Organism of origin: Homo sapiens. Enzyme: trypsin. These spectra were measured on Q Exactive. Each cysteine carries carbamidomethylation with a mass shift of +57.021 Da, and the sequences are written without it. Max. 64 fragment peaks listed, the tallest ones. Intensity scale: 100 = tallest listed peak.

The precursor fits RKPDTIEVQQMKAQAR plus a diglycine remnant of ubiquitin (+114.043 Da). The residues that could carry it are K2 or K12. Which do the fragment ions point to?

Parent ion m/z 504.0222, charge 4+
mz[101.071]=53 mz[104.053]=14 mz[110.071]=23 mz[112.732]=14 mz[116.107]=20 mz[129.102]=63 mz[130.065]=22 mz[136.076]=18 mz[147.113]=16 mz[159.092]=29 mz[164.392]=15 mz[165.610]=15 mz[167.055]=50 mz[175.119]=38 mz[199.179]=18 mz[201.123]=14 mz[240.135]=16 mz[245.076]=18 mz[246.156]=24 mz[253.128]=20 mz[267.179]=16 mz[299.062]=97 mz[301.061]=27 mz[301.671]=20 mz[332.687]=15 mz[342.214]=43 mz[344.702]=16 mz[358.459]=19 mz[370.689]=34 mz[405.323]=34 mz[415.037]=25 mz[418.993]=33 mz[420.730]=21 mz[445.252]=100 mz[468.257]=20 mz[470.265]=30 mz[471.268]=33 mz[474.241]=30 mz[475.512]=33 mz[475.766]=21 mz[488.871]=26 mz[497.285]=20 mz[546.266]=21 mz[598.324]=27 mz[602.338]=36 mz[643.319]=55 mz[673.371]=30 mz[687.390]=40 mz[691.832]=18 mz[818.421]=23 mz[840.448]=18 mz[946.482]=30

The evidence from b8 2+ at 470.265, y5 at 687.390 and y7 at 946.482 fits K12 and not K2. Site assignment: K12 (RKPDTIEVQQMK[GG]AQAR).

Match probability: 99%
Peak identities:
* 101.071 = immonium Q
* 104.053 = immonium M
* 175.119 = y1
* 240.135 = b4-H2O 2+
* 246.156 = y2
* 420.730 = b7 2+
* 445.252 = y4
* 470.265 = b8 2+
* 497.285 = b4
* 598.324 = b5
* 643.319 = y10-NH3 2+
* 687.390 = y5
* 818.421 = y6
* 840.448 = b7
* 946.482 = y7